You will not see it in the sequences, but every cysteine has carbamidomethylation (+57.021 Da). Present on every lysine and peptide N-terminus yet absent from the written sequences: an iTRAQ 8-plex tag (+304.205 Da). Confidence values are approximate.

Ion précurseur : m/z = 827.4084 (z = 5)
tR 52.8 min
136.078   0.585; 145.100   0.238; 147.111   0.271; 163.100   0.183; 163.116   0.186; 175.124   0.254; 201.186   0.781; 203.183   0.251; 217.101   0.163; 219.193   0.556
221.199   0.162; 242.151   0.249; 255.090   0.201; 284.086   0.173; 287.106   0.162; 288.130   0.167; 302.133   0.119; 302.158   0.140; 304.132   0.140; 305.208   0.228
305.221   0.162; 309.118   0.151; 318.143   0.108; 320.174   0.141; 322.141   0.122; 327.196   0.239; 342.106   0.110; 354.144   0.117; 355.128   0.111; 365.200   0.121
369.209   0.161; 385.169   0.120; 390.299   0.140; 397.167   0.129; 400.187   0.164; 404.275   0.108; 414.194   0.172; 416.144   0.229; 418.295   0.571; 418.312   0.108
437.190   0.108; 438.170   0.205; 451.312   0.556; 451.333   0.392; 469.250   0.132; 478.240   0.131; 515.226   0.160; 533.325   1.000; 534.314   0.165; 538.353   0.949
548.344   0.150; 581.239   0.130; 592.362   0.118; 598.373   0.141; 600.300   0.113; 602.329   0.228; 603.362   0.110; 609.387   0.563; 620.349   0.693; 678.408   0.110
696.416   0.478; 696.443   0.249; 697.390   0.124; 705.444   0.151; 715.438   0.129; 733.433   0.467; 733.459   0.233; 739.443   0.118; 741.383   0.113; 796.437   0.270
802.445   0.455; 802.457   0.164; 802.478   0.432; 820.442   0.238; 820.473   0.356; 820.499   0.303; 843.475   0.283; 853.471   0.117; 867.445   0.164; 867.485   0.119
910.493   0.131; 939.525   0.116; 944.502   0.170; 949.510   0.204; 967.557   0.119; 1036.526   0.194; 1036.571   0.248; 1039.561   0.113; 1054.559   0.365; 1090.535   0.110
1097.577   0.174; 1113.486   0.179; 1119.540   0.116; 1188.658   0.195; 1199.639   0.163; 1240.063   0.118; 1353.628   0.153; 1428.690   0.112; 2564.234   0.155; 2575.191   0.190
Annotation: 136.08 is immonium Y, 322.14 is SFS internal, 390.30 is a(1), 414.19 is LQGD internal, 418.30 is b(1), 451.31 is y(1), 533.33 is b(2), 538.35 is y(2), 592.36 is a(3), 609.39 is y(3), 620.35 is b(3), 678.41 is y(4)-18, 696.42 is y(4), 705.44 is a(4), 715.44 is b(4)-18, 733.43 is b(4), 802.46 is b(5)-18, 820.47 is b(5), 843.48 is y(5), 967.56 is b(6), 1036.57 is b(7)-18, 1054.56 is b(7), 1199.64 is b(8)-18, 1240.06 is b(18)(2+), 1428.69 is b(10)-17, 2575.19 is b(19)-17
Interpretation: LDSLSFSYNNFEQDDERNLILQGDATFSASK, probability 0.90
Mods: only the fixed ones
Theoretical neutral mass: 4132.0487 Da
Bonds covered: 13 of 30
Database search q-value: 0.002
Termini: one end was not made by the enzyme
Stretches of unproven order: Y8-N18, L19-T26

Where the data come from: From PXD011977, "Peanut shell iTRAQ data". Taxon: Arachis hypogaea. For digestion, trypsin was used. Which instrument? TripleTOF 5600.